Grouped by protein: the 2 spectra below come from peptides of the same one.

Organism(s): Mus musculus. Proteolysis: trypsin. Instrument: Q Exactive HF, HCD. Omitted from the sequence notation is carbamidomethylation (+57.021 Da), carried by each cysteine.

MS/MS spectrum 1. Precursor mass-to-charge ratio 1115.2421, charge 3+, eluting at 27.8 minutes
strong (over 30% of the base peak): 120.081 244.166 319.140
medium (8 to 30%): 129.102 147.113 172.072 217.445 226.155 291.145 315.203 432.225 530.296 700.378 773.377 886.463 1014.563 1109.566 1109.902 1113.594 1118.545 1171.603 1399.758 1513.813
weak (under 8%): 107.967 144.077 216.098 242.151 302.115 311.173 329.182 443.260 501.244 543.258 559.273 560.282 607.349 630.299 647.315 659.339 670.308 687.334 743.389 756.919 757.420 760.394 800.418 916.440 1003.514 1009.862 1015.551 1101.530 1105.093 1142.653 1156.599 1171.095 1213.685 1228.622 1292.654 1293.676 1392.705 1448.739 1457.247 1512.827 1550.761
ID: NGFIQSLKDDPSQSTNVLGEAKKLNESQAPK
Match confidence: confident, 99%
Alternative assignments: none in contention
Annotated peaks:
  120.081 imm F
  129.102 y1-H2O
  144.077 a2
  147.113 y1
  172.072 b2
  216.098 int(QS)
  226.155 y2-H2O
  242.151 int(IQ)
  244.166 y2
  291.145 a3
  302.115 b3-NH3
  311.173 int(IQS-H2O)
  315.203 y3
  319.140 b3
  329.182 int(IQS)
  432.225 b4
  443.260 y4
  530.296 y5
  543.258 b5-NH3
  560.282 b5
  607.349 y11++
  630.299 b6-NH3
  647.315 b6
  659.339 y6
  700.378 y13++
  756.919 y14++
  757.420 y14++ iso1
  760.394 b7
  773.377 y7
  886.463 y8
  916.440 b17++
  1003.514 b9
  1014.563 y9
  1101.530 b21++
  1105.093 y21-NH3++
  1109.566 precursor-NH3+++
  1109.902 precursor-NH3+++ iso1
  1113.594 y21++
  1118.545 b10
  1142.653 y10
  1156.599 b22-H2O++
  1171.095 y22++
  1171.603 y22++ iso1
  1213.685 y11
  1228.622 y23++
  1292.654 y24++
  1392.705 y26++
  1399.758 y13
  1512.827 y14
  1550.761 b29++

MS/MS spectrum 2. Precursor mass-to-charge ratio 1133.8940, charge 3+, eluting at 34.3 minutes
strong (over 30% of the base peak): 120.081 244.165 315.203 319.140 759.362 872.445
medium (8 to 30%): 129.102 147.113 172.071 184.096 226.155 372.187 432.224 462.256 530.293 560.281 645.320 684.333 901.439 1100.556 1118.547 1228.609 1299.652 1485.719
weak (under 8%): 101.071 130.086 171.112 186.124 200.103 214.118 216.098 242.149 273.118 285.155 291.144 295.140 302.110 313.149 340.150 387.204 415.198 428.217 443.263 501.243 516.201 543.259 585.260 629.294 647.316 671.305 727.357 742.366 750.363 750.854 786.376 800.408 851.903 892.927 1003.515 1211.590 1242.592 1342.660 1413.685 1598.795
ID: NGFIQSLKDDPSQSANVLGEAQK(succ)LNDSQAPK
Match confidence: confident, 99%
Alternative assignments: none in contention
Annotated peaks:
  101.071 imm Q
  120.081 imm F
  129.102 y1-H2O
  130.086 y1-NH3
  147.113 y1
  171.112 int(LG)
  172.071 b2
  186.124 int(NV-CO)
  200.103 int(AQ)
  214.118 int(NV)
  216.098 int(QS)
  226.155 y2-H2O
  242.149 int(IQ)
  244.165 y2
  273.118 int(SAN)
  285.155 int(ANV)
  291.144 a3
  295.140 int(PSQ-H2O)
  302.110 b3-NH3
  313.149 int(PSQ)
  315.203 y3
  319.140 b3
  372.187 int(SANV)
  415.198 b4-NH3
  428.217 y8-NH3++
  432.224 b4
  443.263 y4
  530.293 y5
  543.259 b5-NH3
  560.281 b5
  585.260 int(PSQSAN)
  645.320 y6
  647.316 b6
  750.363 b14-H2O++
  750.854 b14-NH3++
  759.362 y7
  786.376 b15-NH3++
  851.903 b16++
  872.445 y8
  892.927 b17-NH3++
  901.439 b17++
  1003.515 b9
  1100.556 y9
  1118.547 b10
  1211.590 y10-NH3
  1228.609 y10
  1299.652 y11
  1485.719 y13
  1598.795 y14

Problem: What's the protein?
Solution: Immunoglobulin G-binding protein A (spa, P38507, Staphylococcus aureus).

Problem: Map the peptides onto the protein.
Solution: NGFIQSLKDDPSQSANVLGEAQKLNDSQAPK (62-92), NGFIQSLKDDPSQSTNVLGEAKKLNESQAPK (123-153).

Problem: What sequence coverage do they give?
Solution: 62 of the 508 residues, or 12%.